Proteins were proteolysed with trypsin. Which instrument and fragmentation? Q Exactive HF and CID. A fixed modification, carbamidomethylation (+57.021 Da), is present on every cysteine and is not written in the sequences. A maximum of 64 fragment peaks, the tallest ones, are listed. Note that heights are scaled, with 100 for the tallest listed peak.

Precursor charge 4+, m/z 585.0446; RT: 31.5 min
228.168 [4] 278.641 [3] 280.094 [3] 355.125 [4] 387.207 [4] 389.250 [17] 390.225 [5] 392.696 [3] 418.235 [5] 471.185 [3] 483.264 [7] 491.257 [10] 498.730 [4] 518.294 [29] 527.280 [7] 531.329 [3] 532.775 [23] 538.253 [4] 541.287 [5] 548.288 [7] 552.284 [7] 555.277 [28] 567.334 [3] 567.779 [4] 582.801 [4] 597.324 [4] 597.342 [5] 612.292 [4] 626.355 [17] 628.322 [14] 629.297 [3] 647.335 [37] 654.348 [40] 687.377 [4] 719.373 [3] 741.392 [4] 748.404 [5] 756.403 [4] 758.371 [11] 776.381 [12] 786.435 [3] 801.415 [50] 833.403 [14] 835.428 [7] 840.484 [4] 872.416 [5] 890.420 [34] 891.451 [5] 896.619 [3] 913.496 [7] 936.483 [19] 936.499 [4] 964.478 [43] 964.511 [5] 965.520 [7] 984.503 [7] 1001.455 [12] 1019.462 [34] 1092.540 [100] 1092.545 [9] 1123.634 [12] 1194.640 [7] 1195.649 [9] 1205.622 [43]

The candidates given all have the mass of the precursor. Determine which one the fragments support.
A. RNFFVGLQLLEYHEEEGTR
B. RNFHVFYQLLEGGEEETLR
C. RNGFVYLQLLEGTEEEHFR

Choice B, RNFHVFYQLLEGGEEETLR. Matched fragment ions of the b and y series: 0 for A, 13 for B and 0 for C.

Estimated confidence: 0.99
Explained peaks:
* 389.250 = y3
* 390.225 = a3
* 392.696 = b6-NH3(2+)
* 518.294 = y4
* 527.280 = a4
* 538.253 = b4-NH3
* 552.284 = internal-FYQL
* 555.277 = b4
* 626.355 = a5
* 647.335 = y5
* 654.348 = b5
* 758.371 = y6-H2O
* 776.381 = y6
* 801.415 = b6
* 833.403 = y7
* 872.416 = y8-H2O
* 890.420 = y8
* 936.483 = a7
* 964.478 = b7
* 1001.455 = y9-H2O
* 1019.462 = y9
* 1092.540 = b8
* 1205.622 = b9